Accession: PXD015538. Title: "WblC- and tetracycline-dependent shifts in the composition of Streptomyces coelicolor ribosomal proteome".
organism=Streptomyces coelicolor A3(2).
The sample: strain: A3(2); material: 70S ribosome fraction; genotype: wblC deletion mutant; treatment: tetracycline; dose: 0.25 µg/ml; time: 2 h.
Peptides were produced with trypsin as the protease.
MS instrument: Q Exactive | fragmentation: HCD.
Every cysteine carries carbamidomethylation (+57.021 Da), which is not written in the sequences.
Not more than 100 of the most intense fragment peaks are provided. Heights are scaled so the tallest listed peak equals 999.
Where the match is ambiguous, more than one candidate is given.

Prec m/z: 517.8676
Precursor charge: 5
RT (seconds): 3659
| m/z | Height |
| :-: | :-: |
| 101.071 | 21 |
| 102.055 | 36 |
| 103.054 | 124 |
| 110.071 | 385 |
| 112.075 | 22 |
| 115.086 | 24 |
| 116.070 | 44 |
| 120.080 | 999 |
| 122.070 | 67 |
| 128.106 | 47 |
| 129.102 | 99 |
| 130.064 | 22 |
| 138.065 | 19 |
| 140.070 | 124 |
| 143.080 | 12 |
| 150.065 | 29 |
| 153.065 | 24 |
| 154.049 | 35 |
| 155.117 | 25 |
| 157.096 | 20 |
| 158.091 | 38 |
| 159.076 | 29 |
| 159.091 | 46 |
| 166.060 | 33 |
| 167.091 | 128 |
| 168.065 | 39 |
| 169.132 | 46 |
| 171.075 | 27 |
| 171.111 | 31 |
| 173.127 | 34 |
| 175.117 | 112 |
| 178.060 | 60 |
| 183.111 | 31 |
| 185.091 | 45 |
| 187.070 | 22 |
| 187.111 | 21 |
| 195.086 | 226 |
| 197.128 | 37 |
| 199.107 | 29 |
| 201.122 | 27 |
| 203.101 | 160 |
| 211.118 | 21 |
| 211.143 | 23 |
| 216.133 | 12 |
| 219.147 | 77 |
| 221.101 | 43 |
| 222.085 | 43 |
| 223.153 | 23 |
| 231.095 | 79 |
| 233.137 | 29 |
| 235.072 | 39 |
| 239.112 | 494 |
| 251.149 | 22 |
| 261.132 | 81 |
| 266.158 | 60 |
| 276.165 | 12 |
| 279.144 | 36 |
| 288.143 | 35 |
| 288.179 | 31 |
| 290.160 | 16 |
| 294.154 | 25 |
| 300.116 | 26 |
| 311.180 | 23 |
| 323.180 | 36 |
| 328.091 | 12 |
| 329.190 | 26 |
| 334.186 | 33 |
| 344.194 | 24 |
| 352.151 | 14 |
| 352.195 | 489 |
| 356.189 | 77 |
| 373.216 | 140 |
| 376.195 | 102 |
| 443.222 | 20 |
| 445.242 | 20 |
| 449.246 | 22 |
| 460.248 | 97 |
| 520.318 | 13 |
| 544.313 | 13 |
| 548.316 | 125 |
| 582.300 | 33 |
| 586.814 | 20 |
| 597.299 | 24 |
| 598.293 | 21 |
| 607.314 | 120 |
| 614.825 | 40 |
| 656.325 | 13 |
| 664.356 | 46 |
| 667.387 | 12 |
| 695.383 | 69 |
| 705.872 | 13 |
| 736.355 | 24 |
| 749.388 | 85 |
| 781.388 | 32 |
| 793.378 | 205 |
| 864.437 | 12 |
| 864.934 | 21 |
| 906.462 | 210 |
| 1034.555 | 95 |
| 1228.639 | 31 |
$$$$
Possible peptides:
#1 THIPVFVTESM(+15.99)VGHKLGEFSPTR (almost certain, 99%)
Modified residues: oxidation on M11; Mass error: -3.5 ppm; Share of listed intensity explained: 77%; Cleavages seen: 17 of 22; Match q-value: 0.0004; Protein match: Small ribosomal subunit protein uS19 (rpsS, Q9L0D6); Observed mass: 2584.302 Da
Identified fragments:
- y1, 175.117
- y2, 276.165
- y3, 373.216
- y3^2, 187.111
- y4, 460.248
- y5, 607.314
- y6, 736.355
- y7, 793.378
- y8, 906.462
- y9, 1034.555
- y11, 1228.639
- y11^2, 614.825
- y12^2, 664.356
- y14^2, 781.388
- b2, 239.112
- b3, 352.195
- b4, 449.246
- b5, 548.316
- b6, 695.383
- y1-NH3, 158.091
- y3-NH3, 356.189
- y4-NH3, 443.222
- y14-CH4SO^2, 749.388
- b2-H2O, 221.101
- b3-H2O, 334.186
- a2, 211.118
- a5, 520.318
- a6, 667.387
- VG-CO internal, 129.102
- VG internal, 157.096
- GE-CO internal, 159.076
- GH-CO internal, 167.091
- PV-CO internal, 169.132
- LG internal, 171.111
- VT-CO internal, 173.127
- VT-H2O internal, 183.111
- SP internal, 185.091
- GE internal, 187.070
- GH internal, 195.086
- PV internal, 197.128
- PT internal, 199.107
- VT internal, 201.122
- TE-CO internal, 203.101
- IP internal, 211.143
- HI-CO internal, 223.153
- TE internal, 231.095
- SM(+15.99) internal, 235.072
- HI internal, 251.149
- HK internal, 266.158
- VGH internal, 294.154
- GHK internal, 323.180
- PVF internal, 344.194
- PVFVT internal, 544.313
- imm(E), 102.055
- imm(H), 110.071
- imm(F), 120.080